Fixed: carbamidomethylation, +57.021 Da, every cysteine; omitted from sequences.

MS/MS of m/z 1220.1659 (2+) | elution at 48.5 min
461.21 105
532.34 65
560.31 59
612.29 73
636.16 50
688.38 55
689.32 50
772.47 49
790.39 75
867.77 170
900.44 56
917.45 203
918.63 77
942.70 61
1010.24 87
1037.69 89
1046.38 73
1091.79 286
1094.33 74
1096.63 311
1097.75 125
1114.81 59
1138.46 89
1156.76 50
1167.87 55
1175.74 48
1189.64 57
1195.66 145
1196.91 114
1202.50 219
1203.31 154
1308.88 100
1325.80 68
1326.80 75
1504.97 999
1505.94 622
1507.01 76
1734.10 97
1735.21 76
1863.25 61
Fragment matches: 942.70 [y(8)], 1096.63 [y(10)], 1195.66 [y(11)], 1308.88 [y(12)], 1504.97 [y(14)], 1734.10 [y(16)], 867.77 [y(16)++], 1863.25 [y(17)], 1010.24 [y(19)++], 1091.79 [y(20)++], 461.21 [b(4)-NH3], 560.31 [b(5)-NH3], 688.38 [b(6)-H2O], 790.39 [b(7)-NH3], 917.45 [b(8)-H2O], 1325.80 [b(12)-H2O], 1326.80 [b(12)-NH3], 1097.75 [y(10) isotope], 1505.94 [y(14) isotope], 1735.21 [y(16) isotope]
Likeliest peptide: QEYGVETKPVIVGPYTFVTLAK - 90%
Mods: none
Monoisotopic mass: 2438.3097 Da
Backbone bonds with an ion: 9 of 21
Species: Bacillus subtilis
Observed mass: 2438.317 Da
Order not shown by the fragments: Q1-E2, G4-V5, T7-K8, P9-V10, G13-P14, Y15-K22

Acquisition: Source organism: Bacillus subtilis subsp. subtilis str. 168. Conditions of this sample: strain: 168 trp+; material: cells (intracellular proteins); extract: Lys-C digest; method: LTQ Orbitrap Elite, CID. The technique used to fragment the peptides was CID. Low-resolution MS/MS; allow 0.5 m/z on fragment masses.